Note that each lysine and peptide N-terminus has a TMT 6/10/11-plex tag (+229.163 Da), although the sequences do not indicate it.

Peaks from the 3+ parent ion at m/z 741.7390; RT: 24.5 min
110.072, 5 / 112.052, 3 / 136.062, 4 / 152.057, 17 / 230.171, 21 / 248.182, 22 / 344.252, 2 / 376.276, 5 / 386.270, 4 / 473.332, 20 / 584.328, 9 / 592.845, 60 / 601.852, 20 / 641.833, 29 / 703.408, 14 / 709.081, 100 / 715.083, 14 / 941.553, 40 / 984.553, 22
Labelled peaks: 230.171 is cleaved tag | 376.276 is y(1) | 386.270 is b(1) | 473.332 is y(2) | 584.328 is b(5)++ | 592.845 is b(6)-H3PO4++ | 641.833 is b(6)++ | 709.081 is prec-H3PO4+++ | 941.553 is y(6)
Matches: {"RS(ph)EQKDPLEEPK": "probable"}
Formula: C85[13C]12H163N21[15N]3O32P | Calculated monoisotopic mass: 2222.1916 Da | Explained intensity: 70% | Backbone bonds with an ion: 5 of 11 | Observed mass: 2222.195 Da | Stretches of unproven order: S2-K5, P7-E10

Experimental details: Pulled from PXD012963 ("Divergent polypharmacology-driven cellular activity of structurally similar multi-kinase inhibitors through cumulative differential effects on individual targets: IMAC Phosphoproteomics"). Species of origin: Homo sapiens. The study compares two structurally related multi-kinase inhibitors, foretinib and cabozantinib, in lung cancer cells to explain their different anticancer activity. This dataset holds IMAC phosphoproteomics of H1155 cells treated with either drug or DMSO in duplicate, with all six samples combined in one TMT 6-plex pool and split into fractions. H1155 cells treated 3 h with 1 µM drug or DMSO; TMT 6-plex labelling, basic pH reversed-phase fractionation into 12 fractions, IMAC phosphopeptide enrichment; nano C18 LC, 120 min gradient, Q Exactive Plus data-dependent MS/MS. Sample details: strain: NCI-H1155; material: cells; health: lung cancer cell line; dose: 1 µM; time: 3 h; extract: IMAC phosphopeptide enrichment; tmt channels: DMSO vehicle, foretinib, cabozantinib (duplicates each). Protease used: trypsin.